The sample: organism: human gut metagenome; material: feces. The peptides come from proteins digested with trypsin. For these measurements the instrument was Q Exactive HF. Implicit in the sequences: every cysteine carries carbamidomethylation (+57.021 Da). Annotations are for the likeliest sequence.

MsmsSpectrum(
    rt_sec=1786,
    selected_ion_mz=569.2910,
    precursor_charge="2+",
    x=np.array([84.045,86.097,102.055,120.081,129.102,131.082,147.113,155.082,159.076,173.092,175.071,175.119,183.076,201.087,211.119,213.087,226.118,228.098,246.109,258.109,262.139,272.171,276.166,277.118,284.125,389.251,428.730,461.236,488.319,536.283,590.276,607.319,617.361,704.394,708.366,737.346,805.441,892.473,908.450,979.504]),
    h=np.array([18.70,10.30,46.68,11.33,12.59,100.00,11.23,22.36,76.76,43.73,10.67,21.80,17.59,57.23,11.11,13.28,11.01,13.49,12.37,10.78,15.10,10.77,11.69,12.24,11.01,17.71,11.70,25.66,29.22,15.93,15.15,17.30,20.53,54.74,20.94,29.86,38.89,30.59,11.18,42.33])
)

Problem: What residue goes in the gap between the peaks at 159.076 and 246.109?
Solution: A residue mass of 87.032, that of serine (S), matches the observed gap of 87.033.

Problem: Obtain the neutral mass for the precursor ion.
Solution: Multiplying (m/z − 1.00728) by 2 gives a neutral mass of 1136.567 Da.

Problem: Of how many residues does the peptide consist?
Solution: Residue count: 11.

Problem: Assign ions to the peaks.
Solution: 175.12 y1+ +R | 276.17 y2+ +T | 389.25 y3+ +I | 488.32 y4+ +V | 617.36 y5+ +E | 704.39 y6+ +S | 805.44 y7+ +T | 892.47 y8+ +S | 979.50 y9+ +S | 159.08 b2+ +SA | 246.11 b3+ +S | 228.10 b3-H2O+ | 131.08 a2+ | 175.07 int SS | 84.05 imm(E-H2O) | 86.10 imm(L/I) | 102.06 imm(E)

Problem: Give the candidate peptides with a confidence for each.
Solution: SASSTSEVITR
Certainty: confident, 99%
Next best: n/a

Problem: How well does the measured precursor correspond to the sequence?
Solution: theoretical_mz=569.2909; error=+0.1 ppm.

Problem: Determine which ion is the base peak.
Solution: The peak at m/z 131.082 belongs to a2+, i.e. the first 2 residues (SA), charge 1+, minus CO.